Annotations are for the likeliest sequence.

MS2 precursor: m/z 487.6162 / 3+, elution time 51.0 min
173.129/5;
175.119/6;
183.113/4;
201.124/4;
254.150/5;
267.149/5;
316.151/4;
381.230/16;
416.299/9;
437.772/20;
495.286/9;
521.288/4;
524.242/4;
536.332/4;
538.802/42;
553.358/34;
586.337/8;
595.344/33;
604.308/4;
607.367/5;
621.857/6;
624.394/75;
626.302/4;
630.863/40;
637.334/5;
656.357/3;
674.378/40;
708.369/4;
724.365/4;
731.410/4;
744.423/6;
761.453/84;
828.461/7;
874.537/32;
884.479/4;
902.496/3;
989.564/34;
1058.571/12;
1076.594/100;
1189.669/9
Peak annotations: y_1 175.119, y_3 416.299, y_4 553.358, y_5 624.394, y_6 761.453, y_6^2 381.230, y_7 874.537, y_7^2 437.772, y_8 989.564, y_8^2 495.286, y_9 1076.594, y_9^2 538.802, y_10^2 595.344, y_11^2 630.863, y_12^2 674.378, b_2 201.124, y_4-NH3 536.332, y_5-NH3 607.367, y_6-NH3 744.423, y_10-H2O^2 586.337, y_11-H2O^2 621.857, b_2-H2O 183.113, b_3-H2O 254.150, a_2 173.129, internal LSD 316.151
Candidate: LSALSDLHAHKLR
Certainty: 0.99
Modified residues: none | Precursor mass error: +0.6 ppm | Measured neutral mass: 1459.827 Da | Specificity: one end was not made by the enzyme

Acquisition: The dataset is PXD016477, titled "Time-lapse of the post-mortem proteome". Sample source (organism): Mus musculus. This study follows the proteome of the mouse mandible (dentary) through post-mortem time to see which cellular pathways persist or change after death. Dentaries from adult male mice kept at 21 °C after death were collected at 1, 3, 6, 24, 96, 168 and 720 h post-mortem, with three or four dentaries per time point, and compared by label-free spectral counting. Dentaries cleaned, crushed, HCl-demineralised; pellet resuspended in ammonium bicarbonate/DTT/urea, trypsin digested; nano-LC C18 120 min gradient on Q Exactive, DDA top-10, label-free spectral counting. Sample details: strain: CBB6F1; material: mandible (dentary); genotype: wild type; treatment: post-mortem at 21 °C; time: 24 h post-mortem. The digestion used trypsin. The mass spectrometer used for acquisition was Q Exactive.